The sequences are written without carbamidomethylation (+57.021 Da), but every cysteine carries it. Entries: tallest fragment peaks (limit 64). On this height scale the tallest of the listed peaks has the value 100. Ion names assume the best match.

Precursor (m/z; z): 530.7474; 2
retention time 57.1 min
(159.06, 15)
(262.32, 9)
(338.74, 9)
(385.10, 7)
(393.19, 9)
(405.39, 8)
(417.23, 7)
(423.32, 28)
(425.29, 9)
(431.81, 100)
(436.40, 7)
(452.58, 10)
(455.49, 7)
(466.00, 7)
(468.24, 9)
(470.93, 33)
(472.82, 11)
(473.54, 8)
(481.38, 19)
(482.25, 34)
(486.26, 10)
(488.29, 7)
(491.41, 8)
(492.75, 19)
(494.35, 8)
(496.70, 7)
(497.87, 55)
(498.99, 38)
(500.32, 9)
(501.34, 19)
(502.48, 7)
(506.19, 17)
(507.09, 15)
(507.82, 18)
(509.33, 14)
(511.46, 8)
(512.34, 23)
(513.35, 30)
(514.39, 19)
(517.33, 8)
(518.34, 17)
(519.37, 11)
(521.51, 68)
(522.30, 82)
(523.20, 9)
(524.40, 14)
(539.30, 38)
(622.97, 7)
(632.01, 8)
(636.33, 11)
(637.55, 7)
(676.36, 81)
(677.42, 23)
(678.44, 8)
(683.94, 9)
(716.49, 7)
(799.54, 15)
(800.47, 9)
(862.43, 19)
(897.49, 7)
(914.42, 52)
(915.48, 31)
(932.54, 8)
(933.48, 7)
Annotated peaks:
- 431.81: y6++
- 676.36: y5+
- 521.51: precursor-H2O++
- 914.42: b7+
- 539.30: y4+
- 915.48: b7+ isotope
- 677.42: y5+ isotope
- 862.43: y6+
- 159.06: immonium W
- 799.54: b6+
- 636.33: b5+
- 800.47: b6+ isotope
- 338.74: y5++
- 425.29: y3+
- 262.32: y2+
- 494.35: a4+
- 897.49: b7-NH3+
- 488.29: y7++
- 385.10: b3+
ID: (+27.99)-GIWHNYDK
Reliability: highly likely, 85%
Close rivals: another sequence or form - less likely, 15%
Mods: formylation on the N-terminus | Chemical formula: C49H65N13O14 | Theoretical neutral mass: 1059.4774 Da | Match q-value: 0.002 | From protein: Creatine kinase S-type, mitochondrial (Ckmt2, Q6P8J7) | Neutral mass: 1059.480 Da | Residues the ladder does not order: none

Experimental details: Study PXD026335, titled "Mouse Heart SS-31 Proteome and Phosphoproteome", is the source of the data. The sample derives from Mus musculus. Sample details: material: heart; extract: phosphopeptide enrichment (Fe-IMAC); method: LTQ Orbitrap Velos, CID ion trap MS/MS. Cleavage enzyme: trypsin. Dissociation method: CID. Expect fragment mass errors of up to 0.5 m/z.